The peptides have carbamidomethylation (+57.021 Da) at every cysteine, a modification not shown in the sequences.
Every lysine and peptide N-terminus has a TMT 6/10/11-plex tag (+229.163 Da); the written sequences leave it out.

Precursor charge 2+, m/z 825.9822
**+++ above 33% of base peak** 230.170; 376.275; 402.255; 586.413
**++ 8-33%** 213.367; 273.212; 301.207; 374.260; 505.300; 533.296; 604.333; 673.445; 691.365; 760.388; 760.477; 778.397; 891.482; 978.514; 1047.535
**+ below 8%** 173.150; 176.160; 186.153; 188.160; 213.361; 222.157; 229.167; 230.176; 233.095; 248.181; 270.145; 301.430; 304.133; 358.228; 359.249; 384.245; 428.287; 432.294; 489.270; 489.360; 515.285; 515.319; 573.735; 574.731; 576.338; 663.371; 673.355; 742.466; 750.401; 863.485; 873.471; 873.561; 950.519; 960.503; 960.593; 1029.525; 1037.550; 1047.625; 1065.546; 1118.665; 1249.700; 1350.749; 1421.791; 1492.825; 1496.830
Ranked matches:
  ATMASSLSSPLK: very high
Explained intensity: 85%
Bond coverage: 11 of 11
Protein: 480-kDa ankyrinG (Ank3, W6PPR4)
Protein positions: 1693-1704
Species: Mus musculus
Neutral mass: 1649.950 Da
Fragment assignments: {"230.17": "whole tag", "586.41": "y3", "376.28": "y1", "402.26": "b2", "301.21": "b1", "533.30": "b3", "604.33": "b4", "778.40": "b6", "273.21": "a1", "691.37": "b5", "673.45": "y4", "760.48": "y5", "978.51": "b8", "760.39": "b6-H2O", "891.48": "b7", "505.30": "a3", "1047.54": "b9-H2O", "374.26": "a2", "873.47": "b7-H2O", "750.40": "a6", "1047.63": "y8", "1065.55": "b9", "960.50": "b8-H2O", "960.59": "y7", "489.36": "y2", "515.29": "b3-H2O", "576.34": "a4", "873.56": "y6", "863.49": "a7", "673.36": "b5-H2O", "1037.55": "a9", "384.25": "b2-H2O", "663.37": "a5", "1118.67": "y9", "950.52": "a8", "233.10": "TM internal", "1350.75": "y11", "1249.70": "y10", "304.13": "TMA internal", "359.25": "y1-NH3", "742.47": "y5-H2O"}

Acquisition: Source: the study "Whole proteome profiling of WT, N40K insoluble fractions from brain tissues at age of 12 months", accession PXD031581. organism=Mus musculus. Sample conditions: run type: fraction series; material: hippocampus; time: 12 months of age; extract: RIPA-insoluble fraction (8 M urea, 2% SDS); tmt mix: wild type and N40K transgenic; fraction: 25. Enzymatic digestion was performed using trypsin. Instrument: Q Exactive HF, HCD.